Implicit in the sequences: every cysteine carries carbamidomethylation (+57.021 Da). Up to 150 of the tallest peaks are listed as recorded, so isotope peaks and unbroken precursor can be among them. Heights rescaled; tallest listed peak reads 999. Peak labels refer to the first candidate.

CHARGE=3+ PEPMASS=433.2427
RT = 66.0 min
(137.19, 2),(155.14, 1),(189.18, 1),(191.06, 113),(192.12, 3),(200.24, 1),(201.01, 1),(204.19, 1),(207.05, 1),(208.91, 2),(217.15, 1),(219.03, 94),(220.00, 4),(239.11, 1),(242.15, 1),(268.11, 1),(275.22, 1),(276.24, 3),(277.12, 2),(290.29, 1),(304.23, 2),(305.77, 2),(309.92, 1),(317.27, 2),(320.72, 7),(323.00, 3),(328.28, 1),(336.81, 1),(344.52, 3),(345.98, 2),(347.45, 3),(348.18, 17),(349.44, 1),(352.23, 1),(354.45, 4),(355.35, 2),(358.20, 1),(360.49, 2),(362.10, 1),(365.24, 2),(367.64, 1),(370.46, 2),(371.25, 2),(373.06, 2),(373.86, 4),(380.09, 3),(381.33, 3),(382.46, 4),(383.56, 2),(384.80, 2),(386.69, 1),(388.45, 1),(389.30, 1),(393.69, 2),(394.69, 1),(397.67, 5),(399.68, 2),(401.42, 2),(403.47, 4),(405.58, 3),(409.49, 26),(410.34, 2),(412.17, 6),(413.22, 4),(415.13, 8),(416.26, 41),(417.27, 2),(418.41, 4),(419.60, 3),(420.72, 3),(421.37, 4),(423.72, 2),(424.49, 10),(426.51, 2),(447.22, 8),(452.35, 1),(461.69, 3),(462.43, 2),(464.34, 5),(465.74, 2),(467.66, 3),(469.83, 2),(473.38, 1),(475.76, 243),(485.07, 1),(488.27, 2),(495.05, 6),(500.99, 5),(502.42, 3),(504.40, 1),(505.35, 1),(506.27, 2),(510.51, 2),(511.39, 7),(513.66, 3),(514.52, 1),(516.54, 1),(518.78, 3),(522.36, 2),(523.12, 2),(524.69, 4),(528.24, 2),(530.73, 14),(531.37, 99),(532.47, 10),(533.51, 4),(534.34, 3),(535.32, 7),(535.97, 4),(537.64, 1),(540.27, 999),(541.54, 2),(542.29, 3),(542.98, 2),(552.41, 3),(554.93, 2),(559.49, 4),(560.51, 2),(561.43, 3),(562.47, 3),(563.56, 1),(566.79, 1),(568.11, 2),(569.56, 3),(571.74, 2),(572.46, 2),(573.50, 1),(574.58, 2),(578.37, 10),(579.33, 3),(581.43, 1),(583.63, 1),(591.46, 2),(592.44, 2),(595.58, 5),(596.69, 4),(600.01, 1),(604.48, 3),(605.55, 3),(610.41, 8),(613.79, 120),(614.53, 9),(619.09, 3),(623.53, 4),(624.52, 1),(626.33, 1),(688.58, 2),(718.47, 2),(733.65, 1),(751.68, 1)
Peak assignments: y8(2+) = 475.76 | y9(2+) = 540.27 | y10(2+) = 613.79 | y10(3+) = 409.49 | b2 = 219.03 | y9-18(2+) = 531.37 | a2 = 191.06
Ranked matches:
  AFEGFK(+8.01)VEQVK(+8.01) (confidence 0.85)
PTMs: a heavy SILAC label on K6 and a heavy SILAC label on K11
Chemical formula: C48[13C]12H92N10[15N]4O17
Calculated monoisotopic mass: 1296.7049 Da
Error: +1.1 ppm
Matched intensity: 79%
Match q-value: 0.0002
Protein match: 2,3-bisphosphoglycerate-independent phosphoglycerate mutase (gpmI, P64269)
Taxon: Staphylococcus aureus
Neutral mass: 1296.706 Da
Order taken from the database: G4-K11

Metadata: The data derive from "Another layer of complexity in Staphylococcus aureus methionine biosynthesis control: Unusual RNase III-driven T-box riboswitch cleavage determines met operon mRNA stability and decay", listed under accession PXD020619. organism=Staphylococcus aureus subsp. aureus str. Newman. The protein sample was treated with trypsin for digestion. Dissociation method: CID. MS2 resolution: low (0.5 m/z tolerance).